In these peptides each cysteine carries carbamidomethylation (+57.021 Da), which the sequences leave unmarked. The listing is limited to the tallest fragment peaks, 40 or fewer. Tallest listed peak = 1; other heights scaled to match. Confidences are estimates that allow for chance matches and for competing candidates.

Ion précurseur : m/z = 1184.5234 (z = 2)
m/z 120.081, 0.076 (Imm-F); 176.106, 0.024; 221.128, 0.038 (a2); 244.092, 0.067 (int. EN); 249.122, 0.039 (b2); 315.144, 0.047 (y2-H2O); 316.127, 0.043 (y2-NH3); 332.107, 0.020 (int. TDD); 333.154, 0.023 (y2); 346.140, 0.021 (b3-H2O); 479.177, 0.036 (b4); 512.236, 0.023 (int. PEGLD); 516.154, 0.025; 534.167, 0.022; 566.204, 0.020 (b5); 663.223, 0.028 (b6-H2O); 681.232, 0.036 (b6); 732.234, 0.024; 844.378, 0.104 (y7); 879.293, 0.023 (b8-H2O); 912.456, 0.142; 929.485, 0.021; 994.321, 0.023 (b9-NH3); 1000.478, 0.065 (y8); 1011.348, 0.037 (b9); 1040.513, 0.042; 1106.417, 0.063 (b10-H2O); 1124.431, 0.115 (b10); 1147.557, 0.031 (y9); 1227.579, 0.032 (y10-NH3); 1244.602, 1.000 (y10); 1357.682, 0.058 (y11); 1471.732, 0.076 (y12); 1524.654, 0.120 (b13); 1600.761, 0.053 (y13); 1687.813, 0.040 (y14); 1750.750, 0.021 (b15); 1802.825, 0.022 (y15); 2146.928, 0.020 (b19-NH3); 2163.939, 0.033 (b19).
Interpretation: FTDDSDSENLPFRPEGLDQW
Match probability: 0.99
Not ruled out: n/a
Modified residues: none | Chemical formula: C104H146N26O38 | Explained intensity: 89% | Bonds covered: 14 of 19 | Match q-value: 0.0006 | Measured neutral mass: 2367.032 Da | Residues the ladder does not order: F1-T2, P14-E15, G16-D18

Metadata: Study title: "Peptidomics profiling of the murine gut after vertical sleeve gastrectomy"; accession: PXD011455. The sample was sourced from Mus musculus. Recorded for this sample: extract: 80% acetonitrile supernatant, HLB solid phase extraction, reduced and alkylated peptides. Take into account that no protease digestion was applied to these peptides. What were the spectra measured on? Q Exactive.